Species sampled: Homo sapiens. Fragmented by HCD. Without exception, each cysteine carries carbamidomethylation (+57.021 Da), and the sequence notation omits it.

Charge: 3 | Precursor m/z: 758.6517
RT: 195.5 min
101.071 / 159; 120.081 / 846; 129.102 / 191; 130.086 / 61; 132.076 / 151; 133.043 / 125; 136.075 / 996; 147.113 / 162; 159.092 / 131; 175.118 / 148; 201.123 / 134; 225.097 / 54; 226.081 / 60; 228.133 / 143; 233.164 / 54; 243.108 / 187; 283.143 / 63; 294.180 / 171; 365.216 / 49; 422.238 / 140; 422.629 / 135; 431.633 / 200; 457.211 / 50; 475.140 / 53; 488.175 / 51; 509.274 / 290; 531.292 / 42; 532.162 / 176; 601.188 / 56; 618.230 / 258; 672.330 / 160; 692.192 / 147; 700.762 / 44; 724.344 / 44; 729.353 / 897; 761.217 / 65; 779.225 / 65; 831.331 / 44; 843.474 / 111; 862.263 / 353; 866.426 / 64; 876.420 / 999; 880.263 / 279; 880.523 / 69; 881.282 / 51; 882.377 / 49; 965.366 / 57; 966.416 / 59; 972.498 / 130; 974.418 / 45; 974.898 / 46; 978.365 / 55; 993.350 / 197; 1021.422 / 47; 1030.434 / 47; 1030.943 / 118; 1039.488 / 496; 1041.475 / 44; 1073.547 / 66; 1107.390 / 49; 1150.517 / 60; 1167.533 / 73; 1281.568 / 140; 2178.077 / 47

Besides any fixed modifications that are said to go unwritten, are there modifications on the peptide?
None to report.

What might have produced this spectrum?
- CPGCGCSTLNQYFGYSGAFK	0.98

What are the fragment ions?
- Q immonium, 101.071
- F immonium, 120.081
- y1-H2O, 129.102
- y1-NH3, 130.086
- a1, 133.043
- Y immonium, 136.075
- y1, 147.113
- int(LN), 228.133
- int(NQ), 243.108
- y2, 294.180
- y3, 365.216
- y4, 422.238
- b4, 475.140
- y5, 509.274
- b5, 532.162
- y6, 672.330
- b6, 692.192
- y7, 729.353
- b7-H2O, 761.217
- b7, 779.225
- b8-H2O, 862.263
- y8, 876.420
- b8, 880.263
- b9, 993.350
- y9, 1039.488
- b10, 1107.390
- y10-NH3, 1150.517
- y10, 1167.533
- y11, 1281.568

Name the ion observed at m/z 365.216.
The peak at m/z 365.216 is y3: the last 3 residues (AFK), charge 1+.